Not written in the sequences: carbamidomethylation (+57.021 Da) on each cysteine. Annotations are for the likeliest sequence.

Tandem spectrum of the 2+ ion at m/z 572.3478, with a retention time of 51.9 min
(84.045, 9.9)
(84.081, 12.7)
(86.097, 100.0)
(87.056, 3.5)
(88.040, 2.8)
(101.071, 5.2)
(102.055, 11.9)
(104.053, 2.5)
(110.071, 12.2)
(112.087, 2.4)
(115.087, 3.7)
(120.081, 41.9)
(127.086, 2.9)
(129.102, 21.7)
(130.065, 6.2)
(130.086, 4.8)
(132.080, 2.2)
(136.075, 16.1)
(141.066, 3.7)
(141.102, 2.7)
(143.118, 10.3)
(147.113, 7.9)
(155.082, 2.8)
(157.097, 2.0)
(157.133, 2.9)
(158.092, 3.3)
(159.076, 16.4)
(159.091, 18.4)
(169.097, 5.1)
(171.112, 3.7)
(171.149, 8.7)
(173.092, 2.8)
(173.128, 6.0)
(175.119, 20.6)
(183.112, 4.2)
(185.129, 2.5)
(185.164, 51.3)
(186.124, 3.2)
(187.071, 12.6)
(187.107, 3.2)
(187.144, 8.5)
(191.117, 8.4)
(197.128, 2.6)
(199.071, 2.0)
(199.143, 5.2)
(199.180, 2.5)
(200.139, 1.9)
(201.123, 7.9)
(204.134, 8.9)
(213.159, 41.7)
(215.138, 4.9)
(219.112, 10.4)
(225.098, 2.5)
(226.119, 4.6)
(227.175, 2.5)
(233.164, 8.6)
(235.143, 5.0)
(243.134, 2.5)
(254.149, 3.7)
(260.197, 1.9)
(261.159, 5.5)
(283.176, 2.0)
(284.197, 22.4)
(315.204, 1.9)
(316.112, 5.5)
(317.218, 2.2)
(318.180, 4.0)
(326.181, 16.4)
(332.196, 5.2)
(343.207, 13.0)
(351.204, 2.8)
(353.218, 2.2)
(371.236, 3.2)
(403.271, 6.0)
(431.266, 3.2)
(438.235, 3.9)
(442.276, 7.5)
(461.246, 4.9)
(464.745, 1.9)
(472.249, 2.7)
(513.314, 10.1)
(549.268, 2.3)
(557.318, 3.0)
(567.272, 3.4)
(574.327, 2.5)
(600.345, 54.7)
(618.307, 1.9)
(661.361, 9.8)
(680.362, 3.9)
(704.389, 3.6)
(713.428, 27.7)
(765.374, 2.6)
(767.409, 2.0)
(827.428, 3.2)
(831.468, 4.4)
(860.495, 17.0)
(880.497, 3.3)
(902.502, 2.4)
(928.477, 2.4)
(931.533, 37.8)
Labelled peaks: 175.119 y(1)+, 343.207 y(3)+, 442.276 y(4)+, 513.314 y(5)+, 600.345 y(6)+, 713.428 y(7)+, 860.495 y(8)+, 931.533 y(9)+, 213.159 b(2)+, 284.197 b(3)+, 431.266 b(4)+, 158.092 y(1)-NH3+, 326.181 y(3)-NH3+, 185.164 a(2)+, 403.271 a(4)+, 141.066 internal SA-H2O, 141.102 internal PA-CO, 143.118 internal VA-CO, 159.076 internal SA, 169.097 internal PA, 171.112 internal VA, 173.128 internal IS-CO, 183.112 internal IS-H2O, 191.117 internal AF-CO, 197.128 internal VP, 201.123 internal IS, 219.112 internal AF, 233.164 internal FI-CO, 261.159 internal FI, 318.180 internal VAF, 332.196 internal AFI, 86.097 L/I immonium, 112.087 R-NH3 immonium, 120.081 F immonium
Plausible peptides:
1. LVAFISAVPAR	0.99
Modifications: none
Elemental formula: C54H90N14O13
Monoisotopic mass: 1142.6812 Da
Precursor error: -0.1 ppm
Explained intensity: 64%
Backbone bonds with an ion: 8 of 10
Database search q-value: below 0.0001
Protein match: Glycylpeptide N-tetradecanoyltransferase (PTTT1_LOCUS19578, A0A8J9S5Q2)
Position in protein: 71-81
Species: Phaeodactylum tricornutum
Observed mass: 1142.681 Da

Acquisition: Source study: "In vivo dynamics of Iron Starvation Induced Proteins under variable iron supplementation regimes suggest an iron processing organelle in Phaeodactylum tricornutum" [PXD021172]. In terms of species, the sample is from Phaeodactylum tricornutum. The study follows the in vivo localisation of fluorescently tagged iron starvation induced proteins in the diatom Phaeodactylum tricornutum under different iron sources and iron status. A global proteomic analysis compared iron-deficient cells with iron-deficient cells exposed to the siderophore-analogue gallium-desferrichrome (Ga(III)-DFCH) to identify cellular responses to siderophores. Sample conditions: material: cells. Proteins were cut into peptides with trypsin. Acquisition was done on Q Exactive Plus.